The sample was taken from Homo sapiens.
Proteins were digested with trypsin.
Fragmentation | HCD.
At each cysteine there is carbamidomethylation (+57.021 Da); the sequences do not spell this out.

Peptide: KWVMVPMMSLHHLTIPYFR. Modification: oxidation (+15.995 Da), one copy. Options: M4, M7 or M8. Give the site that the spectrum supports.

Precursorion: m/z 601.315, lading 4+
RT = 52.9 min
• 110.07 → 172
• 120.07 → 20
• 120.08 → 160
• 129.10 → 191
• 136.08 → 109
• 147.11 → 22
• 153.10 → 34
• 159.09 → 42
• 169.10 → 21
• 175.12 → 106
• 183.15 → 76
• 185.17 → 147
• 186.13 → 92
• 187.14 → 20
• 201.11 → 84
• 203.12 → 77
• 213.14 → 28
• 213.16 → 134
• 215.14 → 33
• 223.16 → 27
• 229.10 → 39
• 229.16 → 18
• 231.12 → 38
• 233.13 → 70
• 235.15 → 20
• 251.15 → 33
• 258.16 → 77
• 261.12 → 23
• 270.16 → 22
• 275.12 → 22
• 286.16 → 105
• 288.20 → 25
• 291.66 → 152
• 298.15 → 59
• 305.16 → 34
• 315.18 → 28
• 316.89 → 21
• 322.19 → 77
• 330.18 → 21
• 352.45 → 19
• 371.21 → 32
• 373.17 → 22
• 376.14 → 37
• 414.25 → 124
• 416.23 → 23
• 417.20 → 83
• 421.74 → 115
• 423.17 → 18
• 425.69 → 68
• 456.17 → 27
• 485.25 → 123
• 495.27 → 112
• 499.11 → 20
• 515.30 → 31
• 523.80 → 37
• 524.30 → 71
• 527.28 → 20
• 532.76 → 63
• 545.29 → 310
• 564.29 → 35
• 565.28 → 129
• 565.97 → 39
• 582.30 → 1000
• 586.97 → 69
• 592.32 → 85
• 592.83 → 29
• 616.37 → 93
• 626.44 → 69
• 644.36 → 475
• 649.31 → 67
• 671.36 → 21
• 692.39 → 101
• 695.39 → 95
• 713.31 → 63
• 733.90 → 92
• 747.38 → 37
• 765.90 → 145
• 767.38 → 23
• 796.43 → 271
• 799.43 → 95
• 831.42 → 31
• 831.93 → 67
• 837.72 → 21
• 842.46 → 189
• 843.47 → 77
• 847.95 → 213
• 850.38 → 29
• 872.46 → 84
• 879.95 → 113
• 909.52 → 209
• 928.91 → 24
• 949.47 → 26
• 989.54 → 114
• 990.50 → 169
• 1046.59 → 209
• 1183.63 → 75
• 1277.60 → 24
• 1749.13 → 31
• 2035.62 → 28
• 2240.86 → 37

The modification is placed on M8, which gives KWVMVPMM(ox)SLHHLTIPYFR. y12++ at 765.90 and b7 at 872.46 can be matched with the modification on M8, but not with it on M7. With the modification on M8 there is a fit to b4 at 545.29, b5 at 644.36 and y12++ at 765.90; with it on M4 there is not.

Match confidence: very strong
Assigned peaks:
  110.07 H immonium
  120.08 F immonium
  136.08 Y immonium
  159.09 W immonium
  175.12 y1
  187.14 internal-LT-CO
  201.11 internal-PM-CO
  203.12 internal-VM-CO
  215.14 internal-LT
  223.16 internal-LH-CO
  229.10 internal-PM
  231.12 internal-VM
  233.13 internal-PY-CO
  251.15 internal-LH
  258.16 internal-WV-CO
  261.12 internal-PY
  275.12 internal-HH
  286.16 internal-WV
  291.66 y4++
  298.15 b2-NH3
  305.16 y2-NH3
  315.18 b2
  322.19 y2
  371.21 b6++
  376.14 internal-PMM(ox)
  414.25 b3
  417.20 internal-WVM
  485.25 y3
  527.28 b4-H2O
  545.29 b4
  565.28 y4-NH3
  582.30 y4
  586.97 y14+++
  592.32 y9++
  616.37 a5
  644.36 b5
  692.39 y11++
  695.39 y5
  713.31 internal-PMM(ox)SLH
  733.90 y12-CH4SO++
  747.38 b12++
  765.90 y12++
  796.43 y6
  799.43 y13-CH4SO++
  831.42 y13++
  847.95 y14-CH4SO++
  872.46 b7
  879.95 y14++
  909.52 y7
  1046.59 y8
  1183.63 y9